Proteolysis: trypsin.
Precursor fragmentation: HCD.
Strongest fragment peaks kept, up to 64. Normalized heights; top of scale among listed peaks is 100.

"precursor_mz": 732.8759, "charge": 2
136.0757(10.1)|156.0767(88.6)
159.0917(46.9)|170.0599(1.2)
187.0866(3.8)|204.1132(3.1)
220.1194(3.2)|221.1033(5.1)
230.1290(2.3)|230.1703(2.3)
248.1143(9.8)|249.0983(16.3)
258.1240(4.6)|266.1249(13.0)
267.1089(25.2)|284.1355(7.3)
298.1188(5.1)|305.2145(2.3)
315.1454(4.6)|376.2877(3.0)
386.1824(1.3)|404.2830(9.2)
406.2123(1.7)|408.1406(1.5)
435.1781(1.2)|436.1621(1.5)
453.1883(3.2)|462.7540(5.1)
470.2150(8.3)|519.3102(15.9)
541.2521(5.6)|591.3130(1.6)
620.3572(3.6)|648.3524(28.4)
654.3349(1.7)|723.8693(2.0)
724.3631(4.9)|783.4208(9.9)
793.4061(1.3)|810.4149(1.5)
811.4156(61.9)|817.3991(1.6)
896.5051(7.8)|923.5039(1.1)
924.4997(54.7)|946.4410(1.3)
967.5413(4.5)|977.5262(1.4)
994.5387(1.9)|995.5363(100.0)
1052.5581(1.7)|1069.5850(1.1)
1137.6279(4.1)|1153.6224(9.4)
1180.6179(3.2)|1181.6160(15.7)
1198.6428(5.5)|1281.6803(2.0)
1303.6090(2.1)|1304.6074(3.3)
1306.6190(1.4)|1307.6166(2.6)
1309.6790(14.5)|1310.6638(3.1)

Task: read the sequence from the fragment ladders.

Precursor: m/z 732.8759; charge: 2+; neutral mass: 1463.737 Da.

Reading the y ions from the C-terminus, with water plus a proton (19.018) as the start:
y1 156.0767: +137.0589 = H
y2 284.1355: +128.0588 = Q
y3 470.2150: +186.0795 = W
y4 541.2521: +71.0371 = A
y5 654.3349: +113.0828 = L/I
y6 817.3991: +163.0642 = Y
y7 946.4410: +129.0419 = E
Whole peptide (MH+) minus the last y ion: 518.30 = perhaps D + V, after taking off the terminal +304.21 (order unknown)

b-ion ladder, read starting at the N-terminus, from a single proton (1.007):
b1 404.2830: +403.2757 = V with the terminal +304.21
b2 519.3102: +115.0272 = D
b3 648.3524: +129.0422 = E
b4 811.4156: +163.0632 = Y
b5 924.4997: +113.0841 = L/I
b6 995.5363: +71.0366 = A
b7 1181.6160: +186.0797 = W
b8 1309.6790: +128.0630 = Q
MH+ minus water minus the last b ion: 137.05 = H

The peptide (tmtpro)-VDEYLAWQH is the match, with a theoretical mass of 1463.737 Da. Note that the steps do not separate L from I.

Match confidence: confident
Peak labels:
y1 +H	156.08
y2 +Q	284.14
y3 +W	470.22
y4 +A	541.25
y5 +L	654.33
y6 +Y	817.40
y7 +E	946.44
b1 +(tmtpro)-V	404.28
b2 +D	519.31
b3 +E	648.35
b4 +Y	811.42
b5 +L	924.50
b6 +A	995.54
b7 +W	1181.62
b8 +Q	1309.68
y2-H2O	266.12
y2-NH3	267.11
y3-NH3	453.19
b4-H2O	793.41
b6-H2O	977.53
a1	376.29
a3	620.36
a4	783.42
a5	896.51
a6	967.54
a7	1153.62
a8	1281.68
precursor-H2O 2+	723.87
precursor-NH3 2+	724.36
AW-CO internal	230.13
AW internal	258.12
WQ internal	315.15
AWQ internal	386.18
DEY internal	408.14
Y immonium	136.08
W immonium	159.09
whole tag	305.21